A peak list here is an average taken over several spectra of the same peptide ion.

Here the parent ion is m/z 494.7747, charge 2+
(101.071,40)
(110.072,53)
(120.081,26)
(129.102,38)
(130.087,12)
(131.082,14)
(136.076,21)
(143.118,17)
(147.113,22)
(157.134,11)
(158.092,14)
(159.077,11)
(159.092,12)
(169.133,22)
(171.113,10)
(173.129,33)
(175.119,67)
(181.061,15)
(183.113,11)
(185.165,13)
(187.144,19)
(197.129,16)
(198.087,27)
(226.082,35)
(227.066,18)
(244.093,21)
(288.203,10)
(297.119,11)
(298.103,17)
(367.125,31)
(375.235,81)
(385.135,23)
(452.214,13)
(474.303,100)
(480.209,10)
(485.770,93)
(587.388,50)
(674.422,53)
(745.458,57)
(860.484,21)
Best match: QDASLVSIR
Confidence in the match: near certain
Close rivals: n/a
Chemical formula: C41H73N13O15
Bond coverage: 8 of 8
Species: Escherichia coli
Order not shown by the fragments: none
Explained peaks: 101.071: a1; 131.082: int. AS-CO; 158.092: y1-NH3; 159.077: int. AS; 175.119: y1; 226.082: b2-H2O; 227.066: b2-NH3; 244.093: b2; 288.203: y2; 297.119: b3-H2O; 298.103: b3-NH3; 375.235: y3; 385.135: b4-NH3; 474.303: y4; 485.770: prec-H2O^2; 587.388: y5; 674.422: y6; 745.458: y7; 860.484: y8

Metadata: Source species: Escherichia coli. Tandem mass spectra were obtained by HCD.